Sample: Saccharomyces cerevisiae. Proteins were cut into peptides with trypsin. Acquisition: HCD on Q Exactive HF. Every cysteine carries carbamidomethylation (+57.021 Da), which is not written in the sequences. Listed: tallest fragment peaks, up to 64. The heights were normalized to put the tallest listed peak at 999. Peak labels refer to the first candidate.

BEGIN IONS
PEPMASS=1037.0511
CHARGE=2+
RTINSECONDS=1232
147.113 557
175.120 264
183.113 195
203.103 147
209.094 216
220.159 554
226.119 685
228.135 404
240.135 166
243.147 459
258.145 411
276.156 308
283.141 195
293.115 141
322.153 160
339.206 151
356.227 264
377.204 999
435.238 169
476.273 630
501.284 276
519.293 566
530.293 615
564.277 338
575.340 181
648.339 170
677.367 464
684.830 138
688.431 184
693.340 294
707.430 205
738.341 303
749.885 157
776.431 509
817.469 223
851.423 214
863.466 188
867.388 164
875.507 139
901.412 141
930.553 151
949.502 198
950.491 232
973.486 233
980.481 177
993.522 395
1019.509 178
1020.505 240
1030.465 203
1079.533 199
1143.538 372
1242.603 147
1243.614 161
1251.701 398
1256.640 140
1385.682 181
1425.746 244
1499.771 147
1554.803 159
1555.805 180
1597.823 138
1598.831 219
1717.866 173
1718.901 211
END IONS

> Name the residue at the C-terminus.
K = lysine.

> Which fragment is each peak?
147.113: y1 | 228.135: b2 | 243.147: int(NK) | 258.145: y2-H2O | 276.156: y2 | 293.115: int(YE) | 322.153: int(PSH) | 339.206: b3-NH3 | 356.227: b3 | 377.204: y3 | 435.238: int(PSHI) | 476.273: y4 | 501.284: b4-H2O | 519.293: b4 | 564.277: int(PSHIE) | 575.340: y5 | 648.339: b5 | 677.367: int(PSHIEL) | 684.830: b12-NH3++ | 688.431: y6 | 693.340: b12++ | 749.885: b13++ | 817.469: y7 | 930.553: y8 | 1143.538: b10 | 1251.701: y11 | 1256.640: b11 | 1385.682: b12 | 1554.803: y14 | 1555.805: y14 iso1 | 1597.823: b14 | 1598.831: b14 iso1 | 1717.866: y15

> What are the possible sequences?
#1 INKYESSPSHIELVVTEK: 99%

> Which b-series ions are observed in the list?
b2, b3, b4, b5, b10, b11, b12, b13 and b14.

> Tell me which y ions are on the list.
y1, y2, y3, y4, y5, y6, y7, y8, y11, y14 and y15.